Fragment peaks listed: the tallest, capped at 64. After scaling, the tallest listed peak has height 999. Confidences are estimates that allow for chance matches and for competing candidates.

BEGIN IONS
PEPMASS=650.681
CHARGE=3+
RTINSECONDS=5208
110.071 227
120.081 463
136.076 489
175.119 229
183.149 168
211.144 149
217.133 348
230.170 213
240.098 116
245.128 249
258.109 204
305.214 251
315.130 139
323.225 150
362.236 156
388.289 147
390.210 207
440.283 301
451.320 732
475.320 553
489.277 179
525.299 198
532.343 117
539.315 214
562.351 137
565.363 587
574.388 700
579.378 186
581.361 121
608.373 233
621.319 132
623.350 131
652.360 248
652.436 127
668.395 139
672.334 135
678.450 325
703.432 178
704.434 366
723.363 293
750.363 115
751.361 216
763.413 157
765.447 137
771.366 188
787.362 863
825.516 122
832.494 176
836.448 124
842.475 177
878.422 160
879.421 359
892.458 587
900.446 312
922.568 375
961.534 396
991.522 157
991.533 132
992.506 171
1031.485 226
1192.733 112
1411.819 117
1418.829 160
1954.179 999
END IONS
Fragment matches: y1 +R = 175.119, y3 +SQ = 390.210, y4 +V = 489.277, b1 +[+304.2071]-G = 362.236, b2 +I = 475.320, b3 +V = 574.388, b4 +E = 703.432, tag ion = 305.214
Best hit: [+304.2071]-GIVEQEIQEMVSQR, good, 90%
Formula: C76[13C]7H141N21[15N]2O28S
Monoisotopic mass: 1949.0213 Da
Explained intensity: 15%
Bonds covered: 7 of 13
Protein's organism: Rattus norvegicus

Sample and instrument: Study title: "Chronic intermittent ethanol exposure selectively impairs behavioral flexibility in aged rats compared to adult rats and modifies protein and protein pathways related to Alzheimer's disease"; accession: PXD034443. Biological source: Rattus norvegicus. The proteins had been digested by trypsin. Measurements were performed with Q Exactive HF as the instrument.